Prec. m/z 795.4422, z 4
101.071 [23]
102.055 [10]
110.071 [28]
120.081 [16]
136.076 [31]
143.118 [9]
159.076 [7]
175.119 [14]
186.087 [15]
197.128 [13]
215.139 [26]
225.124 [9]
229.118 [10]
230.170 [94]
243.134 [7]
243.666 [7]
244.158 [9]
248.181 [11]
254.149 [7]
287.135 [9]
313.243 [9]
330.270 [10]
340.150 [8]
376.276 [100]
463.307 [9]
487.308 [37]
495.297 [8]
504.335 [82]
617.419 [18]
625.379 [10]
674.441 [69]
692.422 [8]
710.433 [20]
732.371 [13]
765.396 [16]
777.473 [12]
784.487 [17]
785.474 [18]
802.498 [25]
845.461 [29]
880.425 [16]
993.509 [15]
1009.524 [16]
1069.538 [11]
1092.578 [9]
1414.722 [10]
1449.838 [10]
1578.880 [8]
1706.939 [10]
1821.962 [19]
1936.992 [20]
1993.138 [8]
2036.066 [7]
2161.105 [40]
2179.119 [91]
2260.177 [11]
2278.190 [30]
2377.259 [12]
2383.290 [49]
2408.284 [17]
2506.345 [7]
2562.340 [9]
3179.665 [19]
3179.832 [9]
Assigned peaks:
m/z 376.276: y1 +K(tmt)
m/z 504.335: y2 +Q
m/z 617.419: y3 +L
m/z 674.441: y4 +G
m/z 802.498: y5 +Q
m/z 1993.138: y13
m/z 243.134: b2 +EL
m/z 1414.722: b10
m/z 2179.119: b14
m/z 2278.190: b15 +V
m/z 2377.259: b16 +V
m/z 2562.340: b18 +QG
m/z 487.308: y2-NH3
m/z 244.158: y2-NH3 2+
m/z 785.474: y5-NH3
m/z 225.124: b2-H2O
m/z 340.150: b3-H2O
m/z 1069.538: b7-H2O
m/z 2161.105: b14-H2O
m/z 2260.177: b15-H2O
m/z 102.055: a1
m/z 215.139: a2
m/z 186.087: internal-QG
m/z 229.118: internal-LD
m/z 765.396: internal-DK(tmt)YE
m/z 101.071: imm Q
m/z 136.076: imm Y
m/z 230.170: tag ion
First choice: ELDDQEK(tmt)VLDK(tmt)YEDVVQGLQK(tmt)
Confidence: almost certain
PTMs: a TMT 6/10/11-plex tag on K7, a TMT 6/10/11-plex tag on K11 and a TMT 6/10/11-plex tag on K21 | Elemental formula: C132[13C]12H235N30[15N]3O46 | Mass error: +0.6 ppm | Backbone bonds with an ion: 10 of 20 | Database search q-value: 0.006 | Protein's organism: Homo sapiens | Order taken from the database: E1-L2, D3-V8, L9-D10, K11-D14

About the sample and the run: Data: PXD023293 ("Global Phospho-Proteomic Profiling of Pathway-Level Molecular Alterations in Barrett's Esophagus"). The biological material was derived from Homo sapiens. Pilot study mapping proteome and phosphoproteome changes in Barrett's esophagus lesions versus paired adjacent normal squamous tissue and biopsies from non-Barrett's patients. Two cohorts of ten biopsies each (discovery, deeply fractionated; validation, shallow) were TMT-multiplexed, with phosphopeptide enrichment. Sample details: material: esophageal biopsy; multiplexed: Barrett's esophagus, paired adjacent normal and non-Barrett's control biopsies. The proteins were cleaved with trypsin. The mass spectrometer was Q Exactive HF-X. Note that fragments of known charge are reported as if singly charged.